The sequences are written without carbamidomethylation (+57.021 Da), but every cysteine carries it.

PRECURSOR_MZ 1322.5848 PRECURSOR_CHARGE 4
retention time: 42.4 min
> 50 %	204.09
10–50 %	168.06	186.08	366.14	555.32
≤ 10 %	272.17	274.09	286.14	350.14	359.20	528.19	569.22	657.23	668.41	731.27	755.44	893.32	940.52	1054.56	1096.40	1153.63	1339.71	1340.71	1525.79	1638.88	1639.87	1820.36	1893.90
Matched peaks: -
Ranking: no confident match

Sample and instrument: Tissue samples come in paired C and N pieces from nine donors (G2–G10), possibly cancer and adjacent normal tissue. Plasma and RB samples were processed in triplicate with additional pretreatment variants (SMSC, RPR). Proteins were proteolysed with trypsin. The data were collected using HCD fragmentation.